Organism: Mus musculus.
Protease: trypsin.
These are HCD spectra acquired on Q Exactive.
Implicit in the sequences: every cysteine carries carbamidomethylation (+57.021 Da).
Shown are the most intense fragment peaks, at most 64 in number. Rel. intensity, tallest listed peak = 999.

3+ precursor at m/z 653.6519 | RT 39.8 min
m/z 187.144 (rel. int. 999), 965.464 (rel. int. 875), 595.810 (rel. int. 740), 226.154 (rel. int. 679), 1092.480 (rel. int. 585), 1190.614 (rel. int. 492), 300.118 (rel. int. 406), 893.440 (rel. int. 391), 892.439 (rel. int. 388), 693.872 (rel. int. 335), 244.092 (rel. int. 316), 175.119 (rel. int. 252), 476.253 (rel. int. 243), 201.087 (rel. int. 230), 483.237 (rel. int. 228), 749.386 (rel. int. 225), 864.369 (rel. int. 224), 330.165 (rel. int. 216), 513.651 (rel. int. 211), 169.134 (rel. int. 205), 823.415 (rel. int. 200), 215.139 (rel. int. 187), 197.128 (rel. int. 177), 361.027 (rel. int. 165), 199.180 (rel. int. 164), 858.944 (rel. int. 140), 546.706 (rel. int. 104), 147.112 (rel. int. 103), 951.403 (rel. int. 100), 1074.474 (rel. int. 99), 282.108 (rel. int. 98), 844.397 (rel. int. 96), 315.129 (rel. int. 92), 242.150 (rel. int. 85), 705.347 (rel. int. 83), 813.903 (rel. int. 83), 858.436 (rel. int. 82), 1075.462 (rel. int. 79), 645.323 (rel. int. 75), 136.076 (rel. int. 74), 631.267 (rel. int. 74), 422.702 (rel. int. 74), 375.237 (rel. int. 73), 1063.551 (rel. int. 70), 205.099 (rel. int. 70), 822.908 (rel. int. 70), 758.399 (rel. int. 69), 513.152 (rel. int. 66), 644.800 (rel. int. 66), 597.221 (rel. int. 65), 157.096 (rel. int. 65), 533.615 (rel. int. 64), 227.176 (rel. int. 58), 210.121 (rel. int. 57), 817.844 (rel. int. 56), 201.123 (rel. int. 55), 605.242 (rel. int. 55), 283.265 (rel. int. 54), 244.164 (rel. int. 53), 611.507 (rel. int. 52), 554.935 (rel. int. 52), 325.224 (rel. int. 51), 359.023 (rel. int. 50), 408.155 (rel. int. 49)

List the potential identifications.
GGEAEEPVPKPYSQDLSR
Estimated probability: 0.99
Other possibilities: n/a

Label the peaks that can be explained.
{"y8+": 965.464, "y10++": 595.810, "y10+": 1190.614, "y12++": 693.872, "b3+": 244.092, "y1+": 175.119, "y8++": 483.237, "y13-H2O++": 749.386, "y15++ iso1": 858.944, "b4+": 315.129, "y6+": 705.347, "y14-H2O++": 813.903, "y15++": 858.436, "Y immonium": 136.076, "y3+": 375.237, "y14++": 822.908, "y13++": 758.399, "VPK internal": 325.224}
Apparently also in the isolation window: TIDLCNNPMTK, 2+, precursor 653.81. Ions: y1+ 147.112, b2+ 215.139, b3+ 330.165, y4+ 476.253, y7+ 864.369, y9+ 1092.480